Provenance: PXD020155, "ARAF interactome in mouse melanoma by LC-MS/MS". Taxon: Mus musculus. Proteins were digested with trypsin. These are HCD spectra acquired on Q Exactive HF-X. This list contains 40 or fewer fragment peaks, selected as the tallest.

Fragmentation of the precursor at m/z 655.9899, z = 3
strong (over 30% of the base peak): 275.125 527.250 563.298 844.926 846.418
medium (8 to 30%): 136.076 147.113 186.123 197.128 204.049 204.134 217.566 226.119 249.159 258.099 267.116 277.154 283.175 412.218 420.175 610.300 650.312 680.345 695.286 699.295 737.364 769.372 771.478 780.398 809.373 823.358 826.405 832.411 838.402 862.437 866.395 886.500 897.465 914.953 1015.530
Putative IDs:
* HHYEQQQEDLARNLGK (high)
Molecular formula: C83H128N28O28
Calculated mass: 1964.9453 Da
Precursor error: +1.3 ppm
Explained intensity: 46%
Cleavages seen: 8 of 15
Measured neutral mass: 1964.948 Da
Fragment ions: [(147.11, "y1"), (204.13, "y2"), (771.48, "y7"), (886.50, "y8"), (846.42, "y14++"), (914.95, "y15++"), (610.30, "y15+++"), (275.13, "b2"), (695.29, "b5"), (823.36, "b6"), (186.12, "y2-H2O"), (563.30, "y10-H2O++"), (420.18, "b3-H2O"), (650.31, "precursor-NH3+++"), (136.08, "imm. Y")]